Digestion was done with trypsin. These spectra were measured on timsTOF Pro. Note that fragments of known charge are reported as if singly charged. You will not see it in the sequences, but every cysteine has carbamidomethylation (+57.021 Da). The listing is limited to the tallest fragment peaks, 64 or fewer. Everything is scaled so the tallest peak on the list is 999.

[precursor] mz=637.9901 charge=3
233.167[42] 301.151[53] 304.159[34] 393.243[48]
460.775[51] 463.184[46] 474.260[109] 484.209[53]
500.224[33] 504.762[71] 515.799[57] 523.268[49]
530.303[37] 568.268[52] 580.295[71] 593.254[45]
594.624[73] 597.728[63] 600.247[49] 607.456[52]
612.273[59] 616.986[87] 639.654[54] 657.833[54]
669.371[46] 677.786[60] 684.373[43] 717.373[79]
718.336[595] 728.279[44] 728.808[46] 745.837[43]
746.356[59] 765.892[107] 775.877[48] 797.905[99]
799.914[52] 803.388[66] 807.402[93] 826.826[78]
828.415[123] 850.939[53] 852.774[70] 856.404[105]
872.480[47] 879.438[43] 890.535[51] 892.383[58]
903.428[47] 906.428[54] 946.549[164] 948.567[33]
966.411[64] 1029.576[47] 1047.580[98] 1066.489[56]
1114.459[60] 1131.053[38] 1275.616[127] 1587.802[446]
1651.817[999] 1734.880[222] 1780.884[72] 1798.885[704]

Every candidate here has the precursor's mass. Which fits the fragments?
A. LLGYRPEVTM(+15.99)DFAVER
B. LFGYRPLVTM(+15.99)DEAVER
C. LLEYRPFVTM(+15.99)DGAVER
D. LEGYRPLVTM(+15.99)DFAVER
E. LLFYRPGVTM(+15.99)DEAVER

Candidate B: LFGYRPLVTM(+15.99)DEAVER. How many b and y ions does each candidate match? 4 for A, 10 for B, 3 for C, 4 for D and 7 for E.

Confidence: almost certain, 99%
Interpreted peaks:
ion	m/z
y2	304.159
y4	474.260
y6	718.336
y8	966.411
y11	1275.616
y13^2+	797.905
y14	1651.817
y15	1798.885
b8	946.549
b9	1047.580
y13-CH4SO^2+	765.892
y14-CH4SO	1587.802
y15-CH4SO	1734.880
y15-H2O	1780.884
b6-NH3	717.373
b9-H2O	1029.576
b9-NH3^2+	515.799
b13-H2O^2+	746.356
a2	233.167
int(VTM(+15.99)D)	463.184
int(YRPL)	530.303